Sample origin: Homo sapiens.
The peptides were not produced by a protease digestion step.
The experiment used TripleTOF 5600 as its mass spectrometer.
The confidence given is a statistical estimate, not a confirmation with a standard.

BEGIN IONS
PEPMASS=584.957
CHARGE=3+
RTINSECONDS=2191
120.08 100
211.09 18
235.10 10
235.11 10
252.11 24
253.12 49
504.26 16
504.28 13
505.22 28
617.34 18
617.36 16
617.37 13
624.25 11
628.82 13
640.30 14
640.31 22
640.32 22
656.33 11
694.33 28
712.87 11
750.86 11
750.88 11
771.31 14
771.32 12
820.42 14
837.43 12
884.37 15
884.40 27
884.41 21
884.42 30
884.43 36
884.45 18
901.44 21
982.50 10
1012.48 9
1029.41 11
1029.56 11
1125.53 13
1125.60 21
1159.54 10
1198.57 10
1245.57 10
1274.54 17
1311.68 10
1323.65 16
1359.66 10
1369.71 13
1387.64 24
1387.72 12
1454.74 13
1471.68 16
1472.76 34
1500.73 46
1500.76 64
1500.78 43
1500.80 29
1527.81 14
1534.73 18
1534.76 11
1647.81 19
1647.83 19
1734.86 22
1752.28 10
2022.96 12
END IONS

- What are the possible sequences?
  - M[Oxidation]PHNQFIKMMIIFS (strong, 95%)

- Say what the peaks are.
    253.12 y2
  624.25 b5
  771.32 b6
  884.41 b7
  1012.48 b8
  1274.54 b10
  1387.64 b11
  694.33 b11++
  1500.76 b12
  750.88 b12++
  1647.81 b13
  235.11 y2-H2O
  1125.53 b9-H2O
  1359.66 a11
  1472.76 a12
  504.26 int. IKMM
  120.08 imm. F

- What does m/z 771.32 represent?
  At m/z 771.32: b6, corresponding to the first 6 residues (MPHNQF), charge 1+.